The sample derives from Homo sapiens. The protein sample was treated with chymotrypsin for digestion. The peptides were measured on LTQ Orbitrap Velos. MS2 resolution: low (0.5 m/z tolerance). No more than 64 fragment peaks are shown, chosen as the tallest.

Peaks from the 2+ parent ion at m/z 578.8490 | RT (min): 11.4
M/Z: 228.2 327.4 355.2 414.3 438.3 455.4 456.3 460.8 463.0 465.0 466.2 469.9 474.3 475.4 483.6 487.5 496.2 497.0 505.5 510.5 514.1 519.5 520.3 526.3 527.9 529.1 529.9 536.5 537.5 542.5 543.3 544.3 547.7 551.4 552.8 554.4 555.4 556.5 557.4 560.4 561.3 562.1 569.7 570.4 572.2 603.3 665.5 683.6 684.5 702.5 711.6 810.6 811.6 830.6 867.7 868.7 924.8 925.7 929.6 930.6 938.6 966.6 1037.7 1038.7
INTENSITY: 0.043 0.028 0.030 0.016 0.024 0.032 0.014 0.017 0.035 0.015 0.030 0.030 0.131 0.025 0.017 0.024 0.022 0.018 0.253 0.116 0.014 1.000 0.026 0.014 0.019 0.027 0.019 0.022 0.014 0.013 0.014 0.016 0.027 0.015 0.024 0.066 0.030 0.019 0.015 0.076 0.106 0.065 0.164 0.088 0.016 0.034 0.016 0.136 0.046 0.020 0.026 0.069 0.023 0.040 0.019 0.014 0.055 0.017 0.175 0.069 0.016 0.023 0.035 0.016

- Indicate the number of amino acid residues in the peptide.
  Residues: 11.

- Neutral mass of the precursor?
  (m/z − 1.00728) × 2 = 1155.683 Da.

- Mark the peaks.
  y5+ 474.3 | y6+ +E 603.3 | y8+ +KV 830.6 | y9+ +V 929.6 | b2+ +VK 228.2 | b3+ +V 327.4 | b4+ +K 455.4 | b5+ +V 554.4 | b6+ +E 683.6 | b10+ 1037.7 | b10++ 519.5 | b4-NH3+ 438.3 | b5-H2O+ 536.5 | b10-H2O++ 510.5 | parent-H2O++ 569.7 | y5+ 13C 475.4 | b5+ 13C 555.4 | y9+ 13C 930.6 | b10+ 13C 1038.7

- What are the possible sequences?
  1) VKVKVEPSGIT | 0.99

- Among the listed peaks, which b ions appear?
  b2, b3, b4, b5, b6 and b10.

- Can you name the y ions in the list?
  y5, y6, y8 and y9.

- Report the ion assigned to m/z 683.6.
  The signal at m/z 683.6 is annotated b6+: the first 6 residues (VKVKVE), charge 1+.

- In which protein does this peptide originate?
  Netrin-G2 (NTNG2, Q96CW9), residues 50 to 60.